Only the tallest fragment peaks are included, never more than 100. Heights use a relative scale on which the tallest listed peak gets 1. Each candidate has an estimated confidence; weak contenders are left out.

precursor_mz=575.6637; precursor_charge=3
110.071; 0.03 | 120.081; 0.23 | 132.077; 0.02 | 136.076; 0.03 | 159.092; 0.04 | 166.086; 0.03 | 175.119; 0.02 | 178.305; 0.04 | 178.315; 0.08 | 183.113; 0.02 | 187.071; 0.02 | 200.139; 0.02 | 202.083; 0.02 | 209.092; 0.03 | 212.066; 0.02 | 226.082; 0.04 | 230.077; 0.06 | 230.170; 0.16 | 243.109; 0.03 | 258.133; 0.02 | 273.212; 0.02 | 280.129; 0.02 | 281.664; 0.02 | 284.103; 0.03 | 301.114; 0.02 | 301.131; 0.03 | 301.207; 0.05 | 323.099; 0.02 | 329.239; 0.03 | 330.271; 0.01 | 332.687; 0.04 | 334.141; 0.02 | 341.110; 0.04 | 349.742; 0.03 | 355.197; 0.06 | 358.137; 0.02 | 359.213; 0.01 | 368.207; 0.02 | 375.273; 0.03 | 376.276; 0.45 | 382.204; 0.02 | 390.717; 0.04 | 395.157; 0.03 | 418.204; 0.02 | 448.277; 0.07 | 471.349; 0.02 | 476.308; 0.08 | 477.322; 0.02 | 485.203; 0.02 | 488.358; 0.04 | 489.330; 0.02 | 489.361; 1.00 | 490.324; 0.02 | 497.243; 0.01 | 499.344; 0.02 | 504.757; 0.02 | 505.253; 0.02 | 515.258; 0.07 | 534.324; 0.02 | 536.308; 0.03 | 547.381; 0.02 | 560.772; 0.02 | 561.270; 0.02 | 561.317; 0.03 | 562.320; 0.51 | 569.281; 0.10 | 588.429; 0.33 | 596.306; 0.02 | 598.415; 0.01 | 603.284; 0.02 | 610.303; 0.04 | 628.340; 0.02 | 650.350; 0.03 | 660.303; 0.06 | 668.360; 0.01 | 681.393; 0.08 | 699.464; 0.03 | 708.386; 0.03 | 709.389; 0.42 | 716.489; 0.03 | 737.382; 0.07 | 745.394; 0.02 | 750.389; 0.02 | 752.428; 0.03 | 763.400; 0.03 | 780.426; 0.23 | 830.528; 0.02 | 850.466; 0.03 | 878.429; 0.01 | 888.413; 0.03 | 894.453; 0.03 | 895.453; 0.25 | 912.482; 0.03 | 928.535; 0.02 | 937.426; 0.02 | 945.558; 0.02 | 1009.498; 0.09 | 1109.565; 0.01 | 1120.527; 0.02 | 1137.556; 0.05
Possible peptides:
#1 [TMT6plex]-AFNFADNQVLK[TMT6plex] (confidence 0.99)
Modified residues: a TMT 6/10/11-plex tag on the N-terminus and a TMT 6/10/11-plex tag on K11 | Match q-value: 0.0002 | Measured neutral mass: 1723.969 Da | Order not shown by the fragments: none
What each peak is:
120.081,Imm-F
187.071,int(AD)
202.083,int(DN-CO)
230.077,int(DN)
230.170,cleaved tag
243.109,int(NQ)
273.212,a1
301.114,int(ADN)
301.207,b1
334.141,int(FAD)
358.137,int(DNQ)
376.276,y1
448.277,b2
471.349,y2-H2O
489.361,y2
534.324,a3
562.320,b3
588.429,y3
681.393,a4
699.464,y4-NH3
709.389,b4
716.489,y4
752.428,a5
763.400,b5-NH3
780.426,b5
830.528,y5
878.429,b6-NH3
895.453,b6
928.535,y6-NH3
945.558,y6
1009.498,b7
1109.565,a8
1120.527,b8-NH3
1137.556,b8

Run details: The sample is from Arabidopsis thaliana. Conditions of this sample: strain: Col-4; material: seedlings; genotype: wild type; medium: half-strength Murashige and Skoog, 1% sucrose, agar; fraction: 5. The peptides come from proteins digested with trypsin. Instrument: Orbitrap Fusion Lumos (fragmentation by HCD).